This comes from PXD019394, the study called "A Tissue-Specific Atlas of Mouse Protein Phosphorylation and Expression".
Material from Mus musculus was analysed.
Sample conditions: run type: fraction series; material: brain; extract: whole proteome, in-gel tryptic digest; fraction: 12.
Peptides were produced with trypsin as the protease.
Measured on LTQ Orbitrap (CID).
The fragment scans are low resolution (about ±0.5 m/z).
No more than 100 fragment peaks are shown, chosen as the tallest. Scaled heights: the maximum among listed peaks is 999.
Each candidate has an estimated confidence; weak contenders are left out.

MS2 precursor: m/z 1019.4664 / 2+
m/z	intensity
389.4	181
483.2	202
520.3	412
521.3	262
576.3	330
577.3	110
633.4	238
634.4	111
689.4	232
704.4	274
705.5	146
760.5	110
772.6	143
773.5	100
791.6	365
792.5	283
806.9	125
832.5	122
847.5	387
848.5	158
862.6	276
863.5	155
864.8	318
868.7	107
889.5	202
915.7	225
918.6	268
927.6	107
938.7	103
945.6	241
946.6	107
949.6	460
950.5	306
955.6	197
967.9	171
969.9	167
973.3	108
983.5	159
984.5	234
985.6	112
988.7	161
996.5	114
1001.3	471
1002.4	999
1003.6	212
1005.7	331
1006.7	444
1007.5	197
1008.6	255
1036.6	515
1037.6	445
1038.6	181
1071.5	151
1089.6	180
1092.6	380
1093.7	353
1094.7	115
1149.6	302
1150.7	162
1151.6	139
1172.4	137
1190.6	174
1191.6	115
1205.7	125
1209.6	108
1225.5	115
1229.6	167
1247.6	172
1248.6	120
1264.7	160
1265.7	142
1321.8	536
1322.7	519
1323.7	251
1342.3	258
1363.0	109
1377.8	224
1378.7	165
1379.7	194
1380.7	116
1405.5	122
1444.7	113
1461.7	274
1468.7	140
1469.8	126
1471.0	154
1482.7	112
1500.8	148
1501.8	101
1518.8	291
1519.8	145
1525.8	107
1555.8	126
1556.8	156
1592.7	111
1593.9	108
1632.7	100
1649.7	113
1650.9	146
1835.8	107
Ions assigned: 389.4 y4; 520.3 y5 +M; 633.4 y6 +I; 704.4 y7 +A; 791.6 y8 +S; 862.6 y9 +A; 949.6 y10 +S; 1036.6 y11 +S; 1149.6 y12 +L; 1264.7 y13 +D; 1321.8 y14 +G; 1468.7 y15 +F; 1555.8 y16 +S; 864.8 y17^2 +D[+57.0215]; 483.2 b3 +YFD[+57.0215]; 889.5 b7; 1002.4 b8 +L; 1089.6 b9 +S; 1247.6 b11 +SA; 1518.8 b14 +SAI; 984.5 b8-18; 1071.5 b9-18; 1229.6 b11-18; 1500.8 b14-18; 689.4 a5; 634.4 y6 13C; 705.5 y7 13C; 863.5 y9 13C; 950.5 y10 13C; 985.6 b8-18 13C; 1150.7 y12 13C; 1248.6 b11 13C; 1265.7 y13 13C; 1322.7 y14 13C; 1469.8 y15 13C; 1501.8 b14-18 13C; 1519.8 b14 13C
Best candidate: YFD[+57.0215]SFGDLSSASAIMGNAK, uncertain; else [+57.0215]-YFDSFGDLSSASAIMGNAK, outside chance
Localization is not certain.